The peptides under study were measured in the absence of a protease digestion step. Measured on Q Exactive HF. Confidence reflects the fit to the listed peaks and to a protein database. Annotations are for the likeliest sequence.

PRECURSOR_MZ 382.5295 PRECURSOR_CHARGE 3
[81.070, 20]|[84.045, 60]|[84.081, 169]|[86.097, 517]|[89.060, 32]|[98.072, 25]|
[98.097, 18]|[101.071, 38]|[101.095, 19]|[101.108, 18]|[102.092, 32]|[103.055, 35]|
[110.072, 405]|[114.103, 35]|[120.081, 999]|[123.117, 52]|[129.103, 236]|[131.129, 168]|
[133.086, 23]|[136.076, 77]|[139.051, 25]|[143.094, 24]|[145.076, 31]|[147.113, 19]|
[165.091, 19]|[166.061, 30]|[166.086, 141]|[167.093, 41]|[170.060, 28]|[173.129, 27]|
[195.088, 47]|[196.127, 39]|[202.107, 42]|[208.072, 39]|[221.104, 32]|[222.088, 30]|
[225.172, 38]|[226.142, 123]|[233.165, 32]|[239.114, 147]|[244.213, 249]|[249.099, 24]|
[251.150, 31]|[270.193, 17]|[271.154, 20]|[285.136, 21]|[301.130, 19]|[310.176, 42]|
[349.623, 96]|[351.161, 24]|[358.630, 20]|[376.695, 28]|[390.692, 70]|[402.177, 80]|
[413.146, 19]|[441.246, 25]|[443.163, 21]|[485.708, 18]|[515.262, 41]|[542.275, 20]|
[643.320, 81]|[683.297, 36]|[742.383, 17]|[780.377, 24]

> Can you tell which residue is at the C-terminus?
F, phenylalanine.

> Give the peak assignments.
y(1) 166.09; b(2) 239.11; b(3) 402.18; b(4) 515.26; b(5) 643.32; b(6) 780.38; b(6)++ 390.69; b(2)-H2O 221.10; internal HL 251.15; internal HY 301.13; internal HYIQ 542.28; Imm-Q-NH3 84.05; Imm-L/I 86.10; Imm-Q 101.07; Imm-H 110.07; Imm-F 120.08; Imm-Y 136.08

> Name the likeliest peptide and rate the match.
THYIQHLSF (prob. 99%)

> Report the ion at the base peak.
The signal at m/z 120.081 is annotated Imm-F: the immonium ion of phenylalanine.

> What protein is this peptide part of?
Endoplasmic reticulum-Golgi intermediate compartment protein 3 (ERGIC3, Q9Y282), residues 243 to 251.

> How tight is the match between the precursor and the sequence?
The error is +0.1 ppm, given a calculated m/z of 382.5295.

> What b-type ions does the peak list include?
b2, b3, b4, b5 and b6.